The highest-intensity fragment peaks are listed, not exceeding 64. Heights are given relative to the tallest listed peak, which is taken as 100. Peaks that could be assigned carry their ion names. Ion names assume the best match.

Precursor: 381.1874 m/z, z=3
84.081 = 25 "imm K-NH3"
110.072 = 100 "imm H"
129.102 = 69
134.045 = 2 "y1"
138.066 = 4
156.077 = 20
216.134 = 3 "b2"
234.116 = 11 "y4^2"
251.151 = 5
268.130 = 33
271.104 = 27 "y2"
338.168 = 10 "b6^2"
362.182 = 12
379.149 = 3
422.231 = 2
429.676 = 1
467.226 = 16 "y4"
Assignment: SKKSEDPVHD, probability 90%
Elemental formula: C47H76N14O19; Calculated mass: 1140.5411 Da; Precursor error: -0.7 ppm; Bonds covered: 4 of 9; Protein match: Lipoprotein signal peptidase (lspA, Q88Q91); Observed mass: 1140.540 Da

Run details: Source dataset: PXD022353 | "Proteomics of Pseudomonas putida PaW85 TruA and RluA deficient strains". Source species: Pseudomonas putida KT2440. Conditions of this sample: strain: PaW85 (KT2440 isogenic); material: whole cells; genotype: rluA deletion; medium: M9 glucose + casamino acids; time: mid-log phase. The proteins had been digested by trypsin. Acquisition was done on LTQ Orbitrap XL.